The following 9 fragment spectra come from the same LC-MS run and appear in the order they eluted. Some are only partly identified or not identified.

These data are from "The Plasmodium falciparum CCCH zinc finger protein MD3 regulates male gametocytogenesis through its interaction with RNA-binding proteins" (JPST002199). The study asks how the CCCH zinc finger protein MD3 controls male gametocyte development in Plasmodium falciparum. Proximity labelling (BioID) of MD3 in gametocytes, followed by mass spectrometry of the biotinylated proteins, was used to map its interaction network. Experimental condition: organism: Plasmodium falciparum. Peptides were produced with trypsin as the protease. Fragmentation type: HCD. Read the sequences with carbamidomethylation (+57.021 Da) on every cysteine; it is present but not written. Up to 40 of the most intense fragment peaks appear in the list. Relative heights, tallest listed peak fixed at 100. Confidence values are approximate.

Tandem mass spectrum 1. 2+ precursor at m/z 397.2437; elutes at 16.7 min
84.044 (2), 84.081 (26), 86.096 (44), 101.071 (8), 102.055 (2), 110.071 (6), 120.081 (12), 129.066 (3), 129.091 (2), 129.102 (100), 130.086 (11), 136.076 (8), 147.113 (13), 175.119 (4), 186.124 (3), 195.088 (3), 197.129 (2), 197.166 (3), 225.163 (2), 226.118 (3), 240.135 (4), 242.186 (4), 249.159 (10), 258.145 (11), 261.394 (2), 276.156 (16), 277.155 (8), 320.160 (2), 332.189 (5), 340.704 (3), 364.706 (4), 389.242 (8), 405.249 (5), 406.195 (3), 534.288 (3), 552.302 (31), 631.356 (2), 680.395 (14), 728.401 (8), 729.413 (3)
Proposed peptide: LYGSILK [0.30] / KLYLVSA [0.25]
Neutral mass: 792.473 Da
Ions assigned, taking the likeliest candidate:
- imm K-NH3, 84.08
- imm L/I, 86.10
- y1-H2O, 129.10
- y1-NH3, 130.09
- imm Y, 136.08
- y1, 147.11
- int. GSI-H2O, 240.14
- y2-H2O, 242.19
- a2, 249.16
- int. GSI, 258.15
- b2, 277.16
- y6-NH3(2+), 332.19
- y6(2+), 340.70
- b5, 534.29
- y6, 680.40

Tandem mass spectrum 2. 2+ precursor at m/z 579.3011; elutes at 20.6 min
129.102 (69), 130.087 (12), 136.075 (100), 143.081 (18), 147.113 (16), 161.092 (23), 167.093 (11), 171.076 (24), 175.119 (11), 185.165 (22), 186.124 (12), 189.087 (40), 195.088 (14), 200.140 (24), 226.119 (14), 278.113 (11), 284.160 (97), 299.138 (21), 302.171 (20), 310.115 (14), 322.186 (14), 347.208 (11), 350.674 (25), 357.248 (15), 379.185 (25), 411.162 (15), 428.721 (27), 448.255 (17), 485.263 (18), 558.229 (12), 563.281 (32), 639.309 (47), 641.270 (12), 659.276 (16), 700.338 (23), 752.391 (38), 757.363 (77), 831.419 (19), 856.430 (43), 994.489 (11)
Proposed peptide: YNKITSEFR [0.80]
Neutral mass: 1156.588 Da
Ions assigned:
- imm Y, 136.08
- y1, 175.12
- b2, 278.11
- int. ITS-H2O, 284.16
- int. ITS, 302.17
- y2, 322.19
- y5, 639.31
- y6, 752.39

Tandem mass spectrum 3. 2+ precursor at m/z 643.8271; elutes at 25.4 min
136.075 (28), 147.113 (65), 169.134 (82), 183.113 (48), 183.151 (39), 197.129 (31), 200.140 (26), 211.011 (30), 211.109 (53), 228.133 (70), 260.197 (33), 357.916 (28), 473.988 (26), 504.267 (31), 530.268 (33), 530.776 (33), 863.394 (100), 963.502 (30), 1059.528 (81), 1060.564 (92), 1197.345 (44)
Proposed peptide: LNPVTEEEDLK [0.95]
Error: -0.4 ppm; Matched intensity: 60%; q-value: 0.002; Neutral mass: 1285.640 Da
Ions assigned:
- y1, 147.11
- int. PV-CO, 169.13
- int. PV, 197.13
- a2, 200.14
- b2-NH3, 211.11
- b2, 228.13
- y2, 260.20
- y4, 504.27
- y9(2+), 530.27
- y7, 863.39
- y9, 1059.53

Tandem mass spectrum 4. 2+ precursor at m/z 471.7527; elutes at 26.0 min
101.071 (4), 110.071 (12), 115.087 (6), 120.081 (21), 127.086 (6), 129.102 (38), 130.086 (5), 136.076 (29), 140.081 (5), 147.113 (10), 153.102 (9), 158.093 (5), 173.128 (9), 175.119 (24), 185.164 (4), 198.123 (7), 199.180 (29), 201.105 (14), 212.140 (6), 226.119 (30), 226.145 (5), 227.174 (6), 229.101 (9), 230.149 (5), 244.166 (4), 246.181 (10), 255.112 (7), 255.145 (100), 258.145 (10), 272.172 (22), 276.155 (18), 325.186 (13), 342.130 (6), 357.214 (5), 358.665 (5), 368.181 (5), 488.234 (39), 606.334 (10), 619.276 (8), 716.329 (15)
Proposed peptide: ILPMPDEK [0.95]
Error: +1.7 ppm; Matched intensity: 33%; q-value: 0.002; Neutral mass: 941.491 Da
Ions assigned:
- y1-H2O, 129.10
- y1-NH3, 130.09
- y1, 147.11
- a2, 199.18
- b2, 227.17
- y2-H2O, 258.15
- y2, 276.16
- int. PDE, 342.13
- y6(2+), 358.67
- y4, 488.23
- y5, 619.28
- y6, 716.33

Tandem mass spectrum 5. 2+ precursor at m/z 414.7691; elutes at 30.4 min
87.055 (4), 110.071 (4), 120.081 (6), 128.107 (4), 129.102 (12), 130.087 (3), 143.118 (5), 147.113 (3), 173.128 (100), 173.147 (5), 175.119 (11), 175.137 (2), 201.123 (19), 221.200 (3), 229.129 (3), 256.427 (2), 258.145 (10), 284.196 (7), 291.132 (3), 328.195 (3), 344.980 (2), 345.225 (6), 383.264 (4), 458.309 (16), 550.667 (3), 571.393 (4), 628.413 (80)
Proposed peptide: SIGLIVAR [0.90]
Error: +0.9 ppm; Matched intensity: 81%; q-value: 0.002; Neutral mass: 827.524 Da
Ions assigned:
- a2, 173.13
- y1, 175.12
- b2, 201.12
- y2-NH3, 229.13
- b3, 258.15
- int. IGL, 284.20
- y3-NH3, 328.20
- y3, 345.23
- int. GLIV, 383.26
- y4, 458.31
- y5, 571.39
- y6, 628.41

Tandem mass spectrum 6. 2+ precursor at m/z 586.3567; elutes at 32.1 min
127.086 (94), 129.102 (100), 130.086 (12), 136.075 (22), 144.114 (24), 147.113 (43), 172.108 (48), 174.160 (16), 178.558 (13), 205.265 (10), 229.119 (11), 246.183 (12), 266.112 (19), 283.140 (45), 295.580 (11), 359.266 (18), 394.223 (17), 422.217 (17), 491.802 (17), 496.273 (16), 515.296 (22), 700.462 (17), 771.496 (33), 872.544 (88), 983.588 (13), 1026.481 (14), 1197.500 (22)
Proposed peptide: no confident match
Neutral mass: 1170.699 Da

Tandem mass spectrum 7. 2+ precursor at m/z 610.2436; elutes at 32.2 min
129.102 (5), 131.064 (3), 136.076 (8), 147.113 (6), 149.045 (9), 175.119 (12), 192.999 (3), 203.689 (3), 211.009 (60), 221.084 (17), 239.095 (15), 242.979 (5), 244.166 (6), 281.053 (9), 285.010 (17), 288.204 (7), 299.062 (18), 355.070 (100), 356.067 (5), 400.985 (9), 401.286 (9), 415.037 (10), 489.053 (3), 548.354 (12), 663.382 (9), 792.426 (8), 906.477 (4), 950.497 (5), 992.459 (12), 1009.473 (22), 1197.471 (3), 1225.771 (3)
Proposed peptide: unassigned
Neutral mass: 1218.473 Da

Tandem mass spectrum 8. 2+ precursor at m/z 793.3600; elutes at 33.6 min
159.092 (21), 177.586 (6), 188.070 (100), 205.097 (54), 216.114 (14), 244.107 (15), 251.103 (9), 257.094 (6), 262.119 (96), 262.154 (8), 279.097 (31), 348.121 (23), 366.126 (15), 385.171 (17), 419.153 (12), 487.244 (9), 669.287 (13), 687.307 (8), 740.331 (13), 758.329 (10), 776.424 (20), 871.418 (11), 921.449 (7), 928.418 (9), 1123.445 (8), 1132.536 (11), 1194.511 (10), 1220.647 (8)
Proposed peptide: no reliable match
Neutral mass: 1584.705 Da

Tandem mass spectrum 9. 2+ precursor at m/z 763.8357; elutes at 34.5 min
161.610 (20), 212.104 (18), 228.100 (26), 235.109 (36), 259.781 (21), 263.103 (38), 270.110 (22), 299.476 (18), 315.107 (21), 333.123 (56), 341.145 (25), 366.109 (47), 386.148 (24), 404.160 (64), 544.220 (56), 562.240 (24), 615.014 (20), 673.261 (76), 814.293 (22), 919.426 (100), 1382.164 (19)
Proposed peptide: no confident match
Neutral mass: 1525.657 Da